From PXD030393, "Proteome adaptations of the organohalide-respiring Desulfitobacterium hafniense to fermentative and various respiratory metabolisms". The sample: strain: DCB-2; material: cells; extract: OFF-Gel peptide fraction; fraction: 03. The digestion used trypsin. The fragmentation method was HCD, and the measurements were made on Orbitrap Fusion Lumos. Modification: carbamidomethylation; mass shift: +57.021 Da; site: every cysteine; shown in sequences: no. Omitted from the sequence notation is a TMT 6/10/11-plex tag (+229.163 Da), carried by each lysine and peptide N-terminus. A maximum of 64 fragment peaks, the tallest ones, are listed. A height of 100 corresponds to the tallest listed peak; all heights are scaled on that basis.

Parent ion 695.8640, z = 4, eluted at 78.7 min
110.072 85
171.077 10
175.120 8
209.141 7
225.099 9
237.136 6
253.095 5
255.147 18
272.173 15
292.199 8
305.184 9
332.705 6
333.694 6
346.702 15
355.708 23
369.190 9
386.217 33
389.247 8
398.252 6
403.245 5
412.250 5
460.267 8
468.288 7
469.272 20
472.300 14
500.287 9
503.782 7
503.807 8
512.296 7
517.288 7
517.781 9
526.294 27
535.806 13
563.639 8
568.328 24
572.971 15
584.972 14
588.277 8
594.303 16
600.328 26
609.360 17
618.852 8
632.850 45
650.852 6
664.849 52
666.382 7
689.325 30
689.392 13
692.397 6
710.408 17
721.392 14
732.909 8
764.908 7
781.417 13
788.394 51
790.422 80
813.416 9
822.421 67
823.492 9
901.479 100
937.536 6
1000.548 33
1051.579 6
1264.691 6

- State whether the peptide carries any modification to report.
  Yes, the following: oxidation on M4.

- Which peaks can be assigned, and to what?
  175.120 -> y1 | 272.173 -> y2 | 386.217 -> y3 | 588.277 -> y5 | 689.325 -> y6 | 788.394 -> y7 | 901.479 -> y8 | 1000.548 -> y9 | 500.287 -> b7^2 | 535.806 -> b8^2 | 600.328 -> b9^2 | 664.849 -> b10^2 | 721.392 -> b11^2 | 764.908 -> b12^2 | 822.421 -> b13^2 | 594.303 -> b14^3 | 255.147 -> y2-17 | 369.190 -> y3-17 | 1264.691 -> b10-64 | 813.416 -> b13-18^2 | 209.141 -> int HV-28 | 225.099 -> int DH-28 | 237.136 -> int HV | 253.095 -> int DH | 110.072 -> imm. H

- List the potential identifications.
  {"RPQM[+15.9949]GAIAEELSDHVIVTSDNPR": "99%"}